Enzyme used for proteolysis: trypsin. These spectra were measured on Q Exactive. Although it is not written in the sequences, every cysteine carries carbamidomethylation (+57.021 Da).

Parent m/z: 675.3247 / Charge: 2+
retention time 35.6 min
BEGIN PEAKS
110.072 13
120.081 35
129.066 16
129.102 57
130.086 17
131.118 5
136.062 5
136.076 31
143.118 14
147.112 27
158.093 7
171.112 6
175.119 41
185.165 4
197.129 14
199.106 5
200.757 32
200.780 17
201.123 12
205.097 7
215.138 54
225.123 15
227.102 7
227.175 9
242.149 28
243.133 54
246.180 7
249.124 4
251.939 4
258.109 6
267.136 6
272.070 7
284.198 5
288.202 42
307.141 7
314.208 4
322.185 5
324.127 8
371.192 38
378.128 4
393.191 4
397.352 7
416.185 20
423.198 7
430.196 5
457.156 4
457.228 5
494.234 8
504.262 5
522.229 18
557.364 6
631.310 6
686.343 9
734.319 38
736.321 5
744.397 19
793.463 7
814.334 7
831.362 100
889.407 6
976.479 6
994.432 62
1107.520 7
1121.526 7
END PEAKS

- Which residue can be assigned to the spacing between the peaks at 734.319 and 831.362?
  For a gap of 97.043, the match is proline (P), with residue mass 97.053.

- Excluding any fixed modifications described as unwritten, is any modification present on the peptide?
  The answer is no.

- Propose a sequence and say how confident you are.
  ELIYPPDESMR 99%

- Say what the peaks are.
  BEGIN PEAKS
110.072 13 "?"
120.081 35 "?"
129.066 16 "?"
129.102 57 "?"
130.086 17 "?"
131.118 5 "?"
136.062 5 "?"
136.076 31 "imm. Y"
143.118 14 "?"
147.112 27 "?"
158.093 7 "y1-NH3"
171.112 6 "?"
175.119 41 "y1"
185.165 4 "?"
197.129 14 "?"
199.106 5 "?"
200.757 32 "?"
200.780 17 "?"
201.123 12 "?"
205.097 7 "?"
215.138 54 "a2"
225.123 15 "b2-H2O"
227.102 7 "?"
227.175 9 "int. LI"
242.149 28 "?"
243.133 54 "b2"
246.180 7 "?"
249.124 4 "?"
251.939 4 "?"
258.109 6 "?"
267.136 6 "?"
272.070 7 "?"
284.198 5 "?"
288.202 42 "?"
307.141 7 "?"
314.208 4 "?"
322.185 5 "?"
324.127 8 "?"
371.192 38 "?"
378.128 4 "?"
393.191 4 "y3"
397.352 7 "?"
416.185 20 "y7²⁺"
423.198 7 "?"
430.196 5 "?"
457.156 4 "?"
457.228 5 "?"
494.234 8 "?"
504.262 5 "?"
522.229 18 "y4"
557.364 6 "?"
631.310 6 "?"
686.343 9 "?"
734.319 38 "y6"
736.321 5 "?"
744.397 19 "?"
793.463 7 "?"
814.334 7 "y7-NH3"
831.362 100 "y7"
889.407 6 "?"
976.479 6 "?"
994.432 62 "y8"
1107.520 7 "y9"
1121.526 7 "?"
END PEAKS

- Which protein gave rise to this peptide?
  non-specific serine/threonine protein kinase (LOC409821, A0A7M7KXL5), residues 9250 to 9260.

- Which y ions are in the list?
  y1, y3, y4, y6, y7, y8 and y9.

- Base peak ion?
  Peak at m/z 831.362, assigned y7: the last 7 residues (PPDESMR), charge 1+.